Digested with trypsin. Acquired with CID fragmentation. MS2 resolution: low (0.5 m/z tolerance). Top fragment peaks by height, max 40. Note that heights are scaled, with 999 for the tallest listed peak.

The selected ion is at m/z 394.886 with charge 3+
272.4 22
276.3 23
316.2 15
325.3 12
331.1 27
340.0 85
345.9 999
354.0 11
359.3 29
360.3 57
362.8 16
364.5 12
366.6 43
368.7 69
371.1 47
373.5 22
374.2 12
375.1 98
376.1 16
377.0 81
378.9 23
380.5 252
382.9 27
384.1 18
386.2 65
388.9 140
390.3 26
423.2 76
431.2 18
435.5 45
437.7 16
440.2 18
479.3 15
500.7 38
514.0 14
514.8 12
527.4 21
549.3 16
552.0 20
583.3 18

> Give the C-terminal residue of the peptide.
F, phenylalanine.

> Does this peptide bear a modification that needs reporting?
Yes, the peptide is modified: a TMT 6/10/11-plex tag on the N-terminus.

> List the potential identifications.
[TMT6plex]-RGTSETRF (firm)

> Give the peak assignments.
423.2: y3, 386.2: b1, 380.5: b5(2+), 340.0: b7(3+), 388.9: precursor-H2O(3+)

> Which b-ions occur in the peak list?
b1, b5 and b7.

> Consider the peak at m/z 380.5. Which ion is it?
It is b5(2+) at m/z 380.5: the first 5 residues (RGTSE), charge 2+.